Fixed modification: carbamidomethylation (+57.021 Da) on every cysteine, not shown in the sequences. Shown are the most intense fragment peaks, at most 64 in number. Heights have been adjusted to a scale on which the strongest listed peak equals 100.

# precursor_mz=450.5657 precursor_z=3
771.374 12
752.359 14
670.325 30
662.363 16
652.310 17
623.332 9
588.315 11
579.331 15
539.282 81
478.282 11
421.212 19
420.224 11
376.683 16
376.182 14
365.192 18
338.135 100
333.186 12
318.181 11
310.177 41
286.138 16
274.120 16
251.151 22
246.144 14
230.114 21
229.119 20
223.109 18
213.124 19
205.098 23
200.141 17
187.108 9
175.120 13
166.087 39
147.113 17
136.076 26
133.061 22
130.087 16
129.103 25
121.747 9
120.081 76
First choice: NIHITTMTQYK (confident, 99%)
Modified residues: none
Chemical formula: C59H96N16O18S
Calculated mass: 1348.6809 Da
Precursor mass error: -4.2 ppm
Bonds covered: 7 of 10
Protein: 2,3-bisphosphoglycerate-independent phosphoglycerate mutase (AO090005001300, Q2UQD0)
Location: 294-304
Observed mass: 1348.675 Da
Ion assignments: 147.113 [y_1], 310.177 [y_2], 539.282 [y_4], 670.325 [y_5], 771.374 [y_6], 365.192 [b_3], 478.282 [b_4], 579.331 [b_5], 129.103 [y_1-H2O], 130.087 [y_1-NH3], 420.224 [y_3-H2O], 421.212 [y_3-NH3], 652.310 [y_5-H2O], 662.363 [b_6-H2O], 200.141 [a_2], 136.076 [immonium Y]

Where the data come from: Species listed for the study: Lathyrus oleraceus and Aspergillus oryzae RIB40. Sample conditions: material: aqueous extract of colonized pea; time: 7 days; medium: whole yellow pea (solid-state fermentation). Protease: trypsin. Acquisition was done on Orbitrap Exploris 480.